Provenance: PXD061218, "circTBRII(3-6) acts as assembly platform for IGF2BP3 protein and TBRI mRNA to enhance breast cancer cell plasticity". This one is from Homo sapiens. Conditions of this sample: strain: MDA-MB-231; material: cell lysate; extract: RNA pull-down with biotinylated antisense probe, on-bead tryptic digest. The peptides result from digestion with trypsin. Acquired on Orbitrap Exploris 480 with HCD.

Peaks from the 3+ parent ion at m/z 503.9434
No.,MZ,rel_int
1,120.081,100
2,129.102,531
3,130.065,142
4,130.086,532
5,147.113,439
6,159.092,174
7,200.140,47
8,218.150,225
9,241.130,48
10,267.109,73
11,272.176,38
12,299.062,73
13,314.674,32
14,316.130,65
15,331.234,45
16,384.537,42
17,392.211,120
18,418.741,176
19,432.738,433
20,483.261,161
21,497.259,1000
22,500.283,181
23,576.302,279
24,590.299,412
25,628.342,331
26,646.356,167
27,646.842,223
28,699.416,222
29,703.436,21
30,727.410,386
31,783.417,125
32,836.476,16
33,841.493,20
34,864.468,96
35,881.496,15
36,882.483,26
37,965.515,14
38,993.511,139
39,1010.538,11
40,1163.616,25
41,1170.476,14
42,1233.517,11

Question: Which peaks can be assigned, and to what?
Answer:
  147.11 y1 +K
  218.15 y2 +A
  331.23 y3 +L
  646.36 y5 +EW
  783.42 y6 +H
  392.21 y6++
  882.48 y7 +V
  1010.54 y8 +Q
  500.28 b4
  628.34 b5 +Q
  314.67 b5++
  727.41 b6 +V
  864.47 b7 +H
  432.74 b7++
  993.51 b8 +E
  497.26 b8++
  590.30 b9++ +W
  646.84 b10++ +L
  129.10 y1-H2O
  130.09 y1-NH3
  200.14 y2-H2O
  241.13 b2-NH3
  483.26 b4-NH3
  699.42 a6
  836.48 a7
  965.52 a8
  267.11 int(HE)
  316.13 int(EW)
  159.09 imm(W)

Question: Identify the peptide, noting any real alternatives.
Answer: TRLEQVHEWLAK
Est. probability: 0.99

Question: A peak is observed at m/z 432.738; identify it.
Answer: Peak m/z 432.738 -> b7++: the first 7 residues (TRLEQVH), charge 2+.

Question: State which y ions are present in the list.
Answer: y1, y2, y3, y5, y6, y7 and y8.

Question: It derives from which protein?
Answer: NFX1-type zinc finger-containing protein 1 (ZNFX1, Q9P2E3), residues 1732 to 1743.